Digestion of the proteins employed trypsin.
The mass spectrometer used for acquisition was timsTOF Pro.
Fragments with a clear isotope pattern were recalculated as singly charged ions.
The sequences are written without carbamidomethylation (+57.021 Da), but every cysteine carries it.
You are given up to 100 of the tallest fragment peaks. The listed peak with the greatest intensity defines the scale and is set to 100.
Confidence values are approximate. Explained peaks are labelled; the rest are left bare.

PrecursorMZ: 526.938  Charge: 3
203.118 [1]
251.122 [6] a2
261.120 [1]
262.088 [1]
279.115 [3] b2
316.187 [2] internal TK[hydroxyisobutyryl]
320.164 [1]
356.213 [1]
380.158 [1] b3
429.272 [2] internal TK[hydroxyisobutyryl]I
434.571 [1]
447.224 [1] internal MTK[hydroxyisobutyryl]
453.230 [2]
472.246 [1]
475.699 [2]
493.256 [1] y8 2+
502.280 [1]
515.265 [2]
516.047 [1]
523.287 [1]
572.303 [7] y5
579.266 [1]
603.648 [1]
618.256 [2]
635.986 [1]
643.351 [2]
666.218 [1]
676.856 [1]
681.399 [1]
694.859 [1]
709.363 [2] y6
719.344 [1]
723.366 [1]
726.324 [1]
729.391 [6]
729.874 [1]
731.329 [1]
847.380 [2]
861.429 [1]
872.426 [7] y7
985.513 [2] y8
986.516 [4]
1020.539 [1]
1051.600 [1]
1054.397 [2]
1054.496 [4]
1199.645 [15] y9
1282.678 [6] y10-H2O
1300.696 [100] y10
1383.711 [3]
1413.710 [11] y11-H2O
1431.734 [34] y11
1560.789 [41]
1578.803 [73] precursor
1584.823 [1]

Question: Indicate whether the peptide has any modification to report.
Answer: Yes, this peptide carries hydroxyisobutyrylation on K4.

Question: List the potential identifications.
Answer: FMTK[hydroxyisobutyryl]IYHPNVDK
Confidence: 90%
Other possibilities: none close

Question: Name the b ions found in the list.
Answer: b2 and b3.